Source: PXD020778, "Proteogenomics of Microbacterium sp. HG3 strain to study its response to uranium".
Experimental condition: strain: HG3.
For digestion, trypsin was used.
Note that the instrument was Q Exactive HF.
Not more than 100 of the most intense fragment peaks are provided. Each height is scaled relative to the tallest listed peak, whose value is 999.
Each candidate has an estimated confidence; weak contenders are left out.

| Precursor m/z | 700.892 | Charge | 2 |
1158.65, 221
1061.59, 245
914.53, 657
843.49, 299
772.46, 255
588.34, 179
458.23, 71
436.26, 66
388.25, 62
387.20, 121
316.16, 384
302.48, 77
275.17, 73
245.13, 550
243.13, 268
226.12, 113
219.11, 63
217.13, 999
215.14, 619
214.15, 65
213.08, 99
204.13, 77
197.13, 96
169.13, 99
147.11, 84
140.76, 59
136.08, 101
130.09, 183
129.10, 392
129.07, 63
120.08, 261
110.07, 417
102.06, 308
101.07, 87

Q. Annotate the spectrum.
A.
101.07 internal AG-CO
102.06 imm(E)
120.08 imm(F)
129.07 internal AG
129.10 y1-H2O
130.09 y1-NH3
147.11 y1
204.13 y2
215.14 a2
217.13 internal PF-CO
219.11 internal FA
243.13 b2
245.13 internal PF
275.17 y3
316.16 internal PFA
387.20 internal PFAA
388.25 y4
588.34 y6
772.46 y8
843.49 y9
914.53 y10
1061.59 y11
1158.65 y12

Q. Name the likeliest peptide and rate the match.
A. LEPFAAALAELAGK
Conf.: 99%
Alternative assignments: none

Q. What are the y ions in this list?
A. y1, y2, y3, y4, y6, y8, y9, y10, y11 and y12.